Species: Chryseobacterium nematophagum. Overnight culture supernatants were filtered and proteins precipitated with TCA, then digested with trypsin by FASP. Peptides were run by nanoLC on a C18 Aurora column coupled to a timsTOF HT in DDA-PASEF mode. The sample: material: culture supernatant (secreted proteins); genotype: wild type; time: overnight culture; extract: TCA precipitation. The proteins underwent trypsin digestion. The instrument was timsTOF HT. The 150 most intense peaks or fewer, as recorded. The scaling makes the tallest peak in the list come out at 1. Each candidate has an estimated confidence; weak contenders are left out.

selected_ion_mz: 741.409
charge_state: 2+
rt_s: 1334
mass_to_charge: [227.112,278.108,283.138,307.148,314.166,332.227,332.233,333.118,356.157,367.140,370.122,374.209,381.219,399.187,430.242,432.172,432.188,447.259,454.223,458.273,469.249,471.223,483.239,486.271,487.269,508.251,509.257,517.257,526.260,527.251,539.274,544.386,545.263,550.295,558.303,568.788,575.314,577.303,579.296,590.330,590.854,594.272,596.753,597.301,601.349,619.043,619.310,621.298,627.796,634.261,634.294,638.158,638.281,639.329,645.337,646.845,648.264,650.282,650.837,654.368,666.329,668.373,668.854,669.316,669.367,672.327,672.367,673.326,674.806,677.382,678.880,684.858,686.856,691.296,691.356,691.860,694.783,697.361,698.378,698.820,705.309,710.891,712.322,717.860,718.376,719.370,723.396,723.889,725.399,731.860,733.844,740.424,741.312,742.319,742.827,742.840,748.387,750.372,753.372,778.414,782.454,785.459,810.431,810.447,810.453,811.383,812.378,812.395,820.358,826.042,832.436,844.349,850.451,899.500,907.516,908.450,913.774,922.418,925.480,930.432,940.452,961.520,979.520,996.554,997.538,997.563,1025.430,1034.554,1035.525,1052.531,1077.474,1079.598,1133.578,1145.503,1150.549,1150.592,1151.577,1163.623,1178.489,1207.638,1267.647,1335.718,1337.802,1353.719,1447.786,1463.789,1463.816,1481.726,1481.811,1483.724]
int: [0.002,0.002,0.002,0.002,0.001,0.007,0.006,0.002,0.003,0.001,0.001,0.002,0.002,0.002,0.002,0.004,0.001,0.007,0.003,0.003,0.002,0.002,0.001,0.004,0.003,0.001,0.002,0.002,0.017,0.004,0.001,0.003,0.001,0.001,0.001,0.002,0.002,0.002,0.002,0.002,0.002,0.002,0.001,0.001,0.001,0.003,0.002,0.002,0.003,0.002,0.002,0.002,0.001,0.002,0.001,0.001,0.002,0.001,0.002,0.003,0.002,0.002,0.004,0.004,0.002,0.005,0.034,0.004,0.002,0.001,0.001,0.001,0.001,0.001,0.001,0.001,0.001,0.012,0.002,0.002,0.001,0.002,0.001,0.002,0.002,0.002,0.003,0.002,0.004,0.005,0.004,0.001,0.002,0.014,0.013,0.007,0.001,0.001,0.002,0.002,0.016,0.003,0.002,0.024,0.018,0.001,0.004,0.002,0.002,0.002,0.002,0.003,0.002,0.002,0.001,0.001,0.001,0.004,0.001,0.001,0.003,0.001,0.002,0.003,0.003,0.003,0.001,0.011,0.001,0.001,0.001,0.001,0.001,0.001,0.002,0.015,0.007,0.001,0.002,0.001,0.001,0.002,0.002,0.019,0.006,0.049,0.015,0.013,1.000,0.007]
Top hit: SRELPNLPQDGKK
Posterior probability: 0.90
Modified residues: none
Matched intensity: 73%
Cleavages seen: 8 of 12
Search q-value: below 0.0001
Residues whose order the peaks leave open: S1-L4, G11-K12
Peak annotations:
332.227,y3+
447.259,y4+
575.314,y5+
672.367,y6+
785.459,y7+
899.500,y8+
996.554,y9+
486.271,b4+
697.361,b6+
810.447,b7+
907.516,b8+
1150.592,b10+
1335.718,b12+
654.368,y6-H2O+
979.520,y9-NH3+
227.112,b2-NH3+
356.157,b3-NH3+
469.249,b4-NH3+
1133.578,b10-NH3+
458.273,a4+
669.367,a6+
782.454,a7+
1481.811,parent+
997.563,y9+ 13C